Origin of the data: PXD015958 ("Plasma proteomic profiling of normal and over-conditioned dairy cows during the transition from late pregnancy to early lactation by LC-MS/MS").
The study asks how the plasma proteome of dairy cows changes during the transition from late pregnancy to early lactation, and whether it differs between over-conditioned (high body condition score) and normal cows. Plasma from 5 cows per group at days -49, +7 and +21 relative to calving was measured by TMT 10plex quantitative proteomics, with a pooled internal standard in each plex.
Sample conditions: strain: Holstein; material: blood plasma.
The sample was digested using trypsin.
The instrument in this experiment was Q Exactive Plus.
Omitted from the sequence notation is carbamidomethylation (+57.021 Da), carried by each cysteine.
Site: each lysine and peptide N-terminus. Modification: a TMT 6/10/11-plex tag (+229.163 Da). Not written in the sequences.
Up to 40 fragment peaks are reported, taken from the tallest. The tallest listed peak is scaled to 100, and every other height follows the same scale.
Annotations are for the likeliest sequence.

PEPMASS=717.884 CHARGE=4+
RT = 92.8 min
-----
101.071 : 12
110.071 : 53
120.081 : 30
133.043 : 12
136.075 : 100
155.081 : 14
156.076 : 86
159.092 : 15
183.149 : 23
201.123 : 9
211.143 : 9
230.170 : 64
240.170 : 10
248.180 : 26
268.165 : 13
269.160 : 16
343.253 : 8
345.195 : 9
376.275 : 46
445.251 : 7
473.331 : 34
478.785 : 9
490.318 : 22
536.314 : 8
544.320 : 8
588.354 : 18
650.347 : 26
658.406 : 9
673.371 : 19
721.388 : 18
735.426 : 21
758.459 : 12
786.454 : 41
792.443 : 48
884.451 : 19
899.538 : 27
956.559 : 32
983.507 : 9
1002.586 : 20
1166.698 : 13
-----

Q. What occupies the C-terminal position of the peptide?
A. K (lysine).

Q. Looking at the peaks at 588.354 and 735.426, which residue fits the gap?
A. The step is 147.072; phenylalanine (F) has residue mass 147.068 and matches it.

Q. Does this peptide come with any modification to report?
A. No.

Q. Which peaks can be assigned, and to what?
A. y1 376.275 | y2 490.318 | y3 650.347 | y4 721.388 | y5 884.451 | y6 983.507 | b1 343.253 | b4 588.354 | b5 735.426 | b6 792.443 | b8 1002.586 | int GPI 268.165 | Q immonium 101.071 | F immonium 120.081 | C(cam) immonium 133.043 | Y immonium 136.075 | intact tag 230.170

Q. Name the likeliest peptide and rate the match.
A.
- ITSGFGPIYTYQQSIVYACNK, 99%

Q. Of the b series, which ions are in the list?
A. b1, b4, b5, b6 and b8.